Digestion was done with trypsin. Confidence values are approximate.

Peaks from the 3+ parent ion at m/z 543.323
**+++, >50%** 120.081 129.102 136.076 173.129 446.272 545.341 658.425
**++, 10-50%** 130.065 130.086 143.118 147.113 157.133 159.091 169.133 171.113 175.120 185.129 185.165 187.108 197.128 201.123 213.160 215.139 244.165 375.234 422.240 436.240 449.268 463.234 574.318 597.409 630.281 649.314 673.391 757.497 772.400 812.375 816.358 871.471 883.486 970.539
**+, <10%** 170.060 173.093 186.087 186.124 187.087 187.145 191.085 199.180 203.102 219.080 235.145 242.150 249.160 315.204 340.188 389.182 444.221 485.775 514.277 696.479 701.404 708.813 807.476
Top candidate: M[Oxidation]AGLKPSAVVIVATVR (confident)
Modifications: oxidation on M1
Monoisotopic mass: 1626.9491 Da
Bond coverage: 9 of 15
Residues the ladder does not order: M1-A2, G3-L4, K5-A8, T14-V15
What each peak is: [(175.120, "y1"), (191.085, "a2"), (219.080, "b2"), (242.150, "AGL internal"), (375.234, "y3"), (389.182, "b4"), (436.240, "b9++"), (446.272, "y4"), (485.775, "b10++"), (545.341, "y5"), (658.425, "y6"), (757.497, "y7"), (772.400, "b8"), (807.476, "b9-CH4SO"), (871.471, "b9"), (970.539, "b10")]